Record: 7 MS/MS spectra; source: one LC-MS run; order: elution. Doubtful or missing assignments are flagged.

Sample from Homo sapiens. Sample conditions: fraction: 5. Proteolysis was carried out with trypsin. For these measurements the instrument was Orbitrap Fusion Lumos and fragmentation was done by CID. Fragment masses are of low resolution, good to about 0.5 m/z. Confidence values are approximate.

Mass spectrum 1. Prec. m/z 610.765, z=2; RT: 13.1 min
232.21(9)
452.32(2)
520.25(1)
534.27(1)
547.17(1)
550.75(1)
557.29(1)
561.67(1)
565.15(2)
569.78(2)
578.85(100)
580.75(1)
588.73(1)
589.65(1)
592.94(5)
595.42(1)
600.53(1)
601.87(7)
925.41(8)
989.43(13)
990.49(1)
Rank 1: [+229.1629]-SM[+15.9949]C[+57.0215]YSDGR (high, 90%)
Labelled peaks: y2 at 232.21, p-H2O^2 at 601.87, b6 at 989.43, b6 iso1 at 990.49

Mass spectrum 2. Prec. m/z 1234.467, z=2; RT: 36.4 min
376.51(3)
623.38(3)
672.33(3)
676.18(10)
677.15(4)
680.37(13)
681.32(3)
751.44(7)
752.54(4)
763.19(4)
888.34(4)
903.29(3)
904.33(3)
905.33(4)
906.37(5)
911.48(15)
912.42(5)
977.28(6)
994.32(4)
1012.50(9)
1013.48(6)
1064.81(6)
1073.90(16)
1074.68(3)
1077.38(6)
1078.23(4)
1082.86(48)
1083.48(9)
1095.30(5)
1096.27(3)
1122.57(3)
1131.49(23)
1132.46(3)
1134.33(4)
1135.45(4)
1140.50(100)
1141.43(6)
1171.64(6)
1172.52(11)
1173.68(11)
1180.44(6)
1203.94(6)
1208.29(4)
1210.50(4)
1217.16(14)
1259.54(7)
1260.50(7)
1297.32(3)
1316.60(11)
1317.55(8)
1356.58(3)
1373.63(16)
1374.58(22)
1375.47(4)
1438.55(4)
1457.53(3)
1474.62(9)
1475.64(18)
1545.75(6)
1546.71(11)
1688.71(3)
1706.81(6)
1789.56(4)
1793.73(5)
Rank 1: [+42.0106]-M[+15.9949]DPNC[+57.0215]SC[+57.0215]ATGGSC[+57.0215]TC[+57.0215]AGSC[+57.0215]K[+229.1629] (very high, 99%)
Labelled peaks: y3 at 623.38, b5 at 676.18, b5 iso1 at 677.15, y4 at 680.37, y4 iso1 at 681.32, y5 at 751.44, y5 iso1 at 752.54, b6 at 763.19, b7-H2O at 905.33, b7-NH3 at 906.37, y6 at 911.48, y6 iso1 at 912.42, b8-NH3 at 977.28, b8 at 994.32, y7 at 1012.50, y7 iso1 at 1013.48, y18-H2O^2 or y18-NH3^2 at 1073.90, b9-H2O at 1077.38, b9-H2O iso1 at 1078.23, y18^2 at 1082.86, b9 at 1095.30, b9 iso1 at 1096.27, b10-H2O at 1134.33, b10-NH3 at 1135.45, y8 at 1172.52, y9 at 1259.54, y9 iso1 at 1260.50, y10 at 1316.60, y10 iso1 at 1317.55, y11-NH3 at 1356.58, y11 at 1373.63, b13-H2O at 1438.55, y12-NH3 at 1457.53, y12 at 1474.62, y13 at 1545.75, y14-NH3 at 1688.71

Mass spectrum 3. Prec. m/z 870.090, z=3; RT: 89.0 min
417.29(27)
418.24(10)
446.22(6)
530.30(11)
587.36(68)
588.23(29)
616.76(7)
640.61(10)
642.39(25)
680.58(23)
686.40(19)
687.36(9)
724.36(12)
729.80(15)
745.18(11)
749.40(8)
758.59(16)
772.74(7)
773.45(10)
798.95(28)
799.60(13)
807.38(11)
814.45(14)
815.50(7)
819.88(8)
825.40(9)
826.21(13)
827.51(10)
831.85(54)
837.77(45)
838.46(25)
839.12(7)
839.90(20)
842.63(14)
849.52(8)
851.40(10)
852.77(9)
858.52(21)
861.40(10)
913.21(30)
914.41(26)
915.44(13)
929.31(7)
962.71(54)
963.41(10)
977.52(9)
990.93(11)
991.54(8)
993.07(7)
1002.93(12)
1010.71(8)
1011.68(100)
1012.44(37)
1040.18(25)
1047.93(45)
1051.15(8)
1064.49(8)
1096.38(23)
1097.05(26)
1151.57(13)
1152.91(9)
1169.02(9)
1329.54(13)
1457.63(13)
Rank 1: [+229.1629]-LLGSSASS[+79.9663]PGYQSSYQVGINQR (very low, 35%); [+229.1629]-LLGSS[+79.9663]ASSPGYQSSYQVGINQR (very low, 25%); [+229.1629]-LLGSSAS[+79.9663]SPGYQSSYQVGINQR (very low, 20%); [+229.1629]-LLGS[+79.9663]SASSPGYQSSYQVGINQR (very low, 20%)
Labelled peaks for the first candidate: y3 at 417.29, y3 iso1 at 418.24, y4 at 530.30, y5 at 587.36, y5 iso1 at 588.23, b11-H3PO4^2 at 616.76, y11^2 at 640.61, b12-H3PO4^2 at 680.58, y6 at 686.40, b13-H3PO4^2 at 724.36, b6 at 758.59, b13^2 at 772.74, y14^2 at 798.95, b14-H2O^2 at 807.38, y7 at 814.45, y7 iso1 at 815.50, b7-H2O at 827.51, p-H3PO4^3 at 837.77, b16-H3PO4^2 at 913.21, b17-H3PO4^2 at 962.71, y8 at 977.52, b18-H3PO4^2 at 990.93, b17^2 at 1011.68, b18^2 at 1040.18, y9 at 1064.49, y10 at 1151.57, b11 at 1329.54, b12 at 1457.63

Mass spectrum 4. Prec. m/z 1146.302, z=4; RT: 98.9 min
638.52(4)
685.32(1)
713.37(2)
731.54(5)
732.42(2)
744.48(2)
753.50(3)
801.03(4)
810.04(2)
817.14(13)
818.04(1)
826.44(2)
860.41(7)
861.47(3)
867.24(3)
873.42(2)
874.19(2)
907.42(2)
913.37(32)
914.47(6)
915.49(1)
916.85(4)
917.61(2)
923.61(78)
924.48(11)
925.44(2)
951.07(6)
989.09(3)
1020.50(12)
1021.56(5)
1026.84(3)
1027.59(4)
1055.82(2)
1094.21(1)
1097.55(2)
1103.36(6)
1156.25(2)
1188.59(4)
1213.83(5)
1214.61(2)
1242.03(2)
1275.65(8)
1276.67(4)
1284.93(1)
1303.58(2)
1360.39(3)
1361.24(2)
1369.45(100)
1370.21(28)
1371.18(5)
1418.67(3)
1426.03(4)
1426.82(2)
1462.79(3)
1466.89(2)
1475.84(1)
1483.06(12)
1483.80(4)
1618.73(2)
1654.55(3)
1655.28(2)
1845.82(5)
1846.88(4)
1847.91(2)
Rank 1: [+229.1629]-DAESVEC[+57.0215]PDADSLNIPDVDEEGYSIK[+229.1629]PETNQNDTK[+229.1629] (high, 90%)
Labelled peaks: y9^2 at 638.52, b5-H2O at 713.37, y10^2 at 817.14, b6 at 860.41, b6 iso1 at 861.47, y11^2 at 873.42, y20^3 at 913.37, b15^2 at 923.61, b7 at 1020.50, b7 iso1 at 1021.56, y17^2 at 1213.83, y9 at 1275.65, y9 iso1 at 1276.67, b10 at 1303.58, y20^2 at 1369.45, b11 at 1418.67, y21^2 at 1426.03, y22^2 at 1483.06, b13 at 1618.73, b26^2 at 1654.55, b15 at 1845.82, b15 iso1 at 1846.88

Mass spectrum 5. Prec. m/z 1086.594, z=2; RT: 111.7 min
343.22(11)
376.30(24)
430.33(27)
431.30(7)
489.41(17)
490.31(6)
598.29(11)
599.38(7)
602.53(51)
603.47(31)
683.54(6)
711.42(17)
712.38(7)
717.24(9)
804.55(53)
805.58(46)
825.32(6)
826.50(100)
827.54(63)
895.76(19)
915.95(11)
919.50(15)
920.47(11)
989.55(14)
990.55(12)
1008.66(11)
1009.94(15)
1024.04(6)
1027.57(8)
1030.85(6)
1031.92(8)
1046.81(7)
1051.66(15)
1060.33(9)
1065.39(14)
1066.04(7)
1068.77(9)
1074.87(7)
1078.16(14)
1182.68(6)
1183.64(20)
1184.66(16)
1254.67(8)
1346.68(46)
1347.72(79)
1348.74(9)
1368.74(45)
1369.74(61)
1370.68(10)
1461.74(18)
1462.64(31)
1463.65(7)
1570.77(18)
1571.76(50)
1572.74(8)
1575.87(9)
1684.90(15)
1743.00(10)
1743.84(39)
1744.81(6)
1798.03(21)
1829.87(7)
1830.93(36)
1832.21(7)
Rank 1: [+229.1629]-ISPAIDYTYDSDILK[+229.1629] (very high, 99%)
Labelled peaks: b1 at 343.22, y1 at 376.30, b2 at 430.33, b2 iso1 at 431.30, y2 at 489.41, y2 iso1 at 490.31, b4 at 598.29, y3 at 602.53, a5 at 683.54, b5 at 711.42, b5 iso1 at 712.38, y5 at 804.55, b6 at 826.50, b6 iso1 at 827.54, y14^2 at 915.95, y6 at 919.50, y6 iso1 at 920.47, b7 at 989.55, y8 at 1183.64, y8 iso1 at 1184.66, y9 at 1346.68, b10 at 1368.74, y10 at 1461.74, b12 at 1570.77, y13 at 1743.00, y14 at 1829.87

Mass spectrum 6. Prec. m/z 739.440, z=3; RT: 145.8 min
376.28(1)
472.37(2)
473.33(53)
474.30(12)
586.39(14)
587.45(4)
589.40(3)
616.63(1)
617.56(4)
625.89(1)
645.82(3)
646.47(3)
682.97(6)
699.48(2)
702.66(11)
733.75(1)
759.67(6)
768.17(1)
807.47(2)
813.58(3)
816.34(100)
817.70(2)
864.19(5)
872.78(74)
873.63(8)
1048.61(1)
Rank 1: [+229.1629]-VGSFSQNVELLNLLPK[+229.1629] (high, 90%)
Labelled peaks: y1 at 376.28, y2 or b3 at 473.33, y3 at 586.39, y3 iso1 at 587.45, b9^2 at 589.40, b10^2 at 645.82, y4 at 699.48, b11^2 at 702.66, b12^2 at 759.67, y5 at 813.58, b13^2 at 816.34, y13^2 or b14^2 at 872.78, b8 at 1048.61

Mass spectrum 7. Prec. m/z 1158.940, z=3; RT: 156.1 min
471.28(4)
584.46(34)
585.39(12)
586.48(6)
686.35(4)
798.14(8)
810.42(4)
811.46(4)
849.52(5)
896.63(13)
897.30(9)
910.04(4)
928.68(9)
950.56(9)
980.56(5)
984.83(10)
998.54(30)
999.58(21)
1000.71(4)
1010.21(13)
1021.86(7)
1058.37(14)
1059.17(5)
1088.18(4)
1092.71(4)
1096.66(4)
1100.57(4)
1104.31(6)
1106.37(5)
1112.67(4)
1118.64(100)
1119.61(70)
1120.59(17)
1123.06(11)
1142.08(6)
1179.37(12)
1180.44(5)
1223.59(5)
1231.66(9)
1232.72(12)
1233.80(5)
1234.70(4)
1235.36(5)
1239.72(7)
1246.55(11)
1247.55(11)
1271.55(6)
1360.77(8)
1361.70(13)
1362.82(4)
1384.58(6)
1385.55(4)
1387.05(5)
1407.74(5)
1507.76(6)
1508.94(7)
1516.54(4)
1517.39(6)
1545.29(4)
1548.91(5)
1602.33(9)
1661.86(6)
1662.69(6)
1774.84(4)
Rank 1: [+229.1629]-QLLPESTPAGNQEMELFELPATYEIGIVR (very high, 99%)
Labelled peaks: b2 at 471.28, b3 at 584.46, b3 iso1 at 585.39, y6 at 686.35, b5 at 810.42, y7 at 849.52, b6 at 897.30, y8 at 950.56, b7-H2O at 980.56, b16^2 at 984.83, b7 at 998.54, b7 iso1 at 999.58, b17^2 at 1058.37, y10-H2O at 1100.57, y10 at 1118.64, y10 iso1 at 1119.61, b19^2 at 1179.37, b10 at 1223.59, y11 at 1231.66, y12 at 1360.77, y13 at 1507.76, y13 iso1 at 1508.94, b25^2 at 1516.54